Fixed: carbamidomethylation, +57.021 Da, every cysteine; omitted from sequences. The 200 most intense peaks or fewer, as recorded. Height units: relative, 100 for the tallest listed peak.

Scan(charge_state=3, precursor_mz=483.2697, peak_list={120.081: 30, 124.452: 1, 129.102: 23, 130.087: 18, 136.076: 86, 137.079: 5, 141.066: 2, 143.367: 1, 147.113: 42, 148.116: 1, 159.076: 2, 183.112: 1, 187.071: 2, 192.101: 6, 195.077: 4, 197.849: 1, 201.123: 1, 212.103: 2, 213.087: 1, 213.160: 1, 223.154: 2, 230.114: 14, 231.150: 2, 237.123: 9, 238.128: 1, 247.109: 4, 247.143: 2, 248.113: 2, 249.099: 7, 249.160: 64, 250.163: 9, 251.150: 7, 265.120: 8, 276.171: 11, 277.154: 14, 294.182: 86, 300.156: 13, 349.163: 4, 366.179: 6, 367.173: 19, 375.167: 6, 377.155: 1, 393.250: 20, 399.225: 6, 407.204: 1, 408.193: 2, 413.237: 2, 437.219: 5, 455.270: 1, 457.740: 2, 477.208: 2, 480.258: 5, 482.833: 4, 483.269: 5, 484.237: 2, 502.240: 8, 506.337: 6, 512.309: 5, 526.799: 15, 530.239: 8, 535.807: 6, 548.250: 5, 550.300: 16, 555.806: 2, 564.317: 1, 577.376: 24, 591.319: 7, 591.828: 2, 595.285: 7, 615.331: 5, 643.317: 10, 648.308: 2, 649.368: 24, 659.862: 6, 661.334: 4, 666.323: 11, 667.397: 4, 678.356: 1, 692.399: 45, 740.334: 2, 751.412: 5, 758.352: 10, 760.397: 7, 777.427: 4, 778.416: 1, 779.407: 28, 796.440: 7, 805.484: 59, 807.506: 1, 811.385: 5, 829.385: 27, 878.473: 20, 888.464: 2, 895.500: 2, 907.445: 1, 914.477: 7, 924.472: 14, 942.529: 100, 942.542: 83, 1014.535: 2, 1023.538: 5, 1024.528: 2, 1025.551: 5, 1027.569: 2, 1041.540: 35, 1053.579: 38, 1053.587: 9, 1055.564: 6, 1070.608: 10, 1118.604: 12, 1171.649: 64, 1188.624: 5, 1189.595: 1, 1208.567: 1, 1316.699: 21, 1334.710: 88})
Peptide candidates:
#1 IYTQHLDALVFK (99%)
Mods: none; Chemical formula: C69H106N16O18; Error: +0.1 ppm; Matched intensity: 68%; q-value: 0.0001; Observed mass: 1446.787 Da
Peaks accounted for:
1334.710 → y11
294.182 → y2
136.076 → immonium Y
942.542 → y8
249.160 → a2
1171.649 → y10
805.484 → y7
692.399 → y6
147.113 → y1
1053.579 → y9-17
120.081 → immonium F
577.376 → y5
129.102 → y1-18
1316.699 → y11-18
393.250 → y3
367.173 → TQH internal
130.087 → y1-17
526.799 → y9-18^2
924.472 → b8-18
230.114 → TQ internal
277.154 → b2
300.156 → LDA internal
276.171 → y2-18
1070.608 → y9
643.317 → b5
237.123 → YT-28 internal
250.163 → a2+i
530.239 → YTQH internal
265.120 → YT internal
251.150 → HL internal
535.807 → y9^2
1055.564 → b9
366.179 → HLD internal
506.337 → y4
399.225 → DALV internal
483.269 → precursor^3
437.219 → HLDA internal
480.258 → TQHL internal
137.079 → immonium Y+i
349.163 → TQH-18 internal
247.109 → YT-18 internal
413.237 → LDAL internal
212.103 → TQ-18 internal
187.071 → DA internal
247.143 → VF internal
159.076 → DA-28 internal
223.154 → HL-28 internal
238.128 → YT-28 internal+i
213.160 → LV internal
148.116 → y1+i

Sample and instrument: Species in the dataset: Spodoptera frugiperda and Trichoplusia ni. Sample conditions: strain: High Five; material: cells; extract: tryptic peptides, high pH reversed-phase prefractionated; method: MaxQuant Andromeda peak list, HCD FTMS. The digestion used trypsin. Charge deconvolution was applied to those fragments whose charge was readable.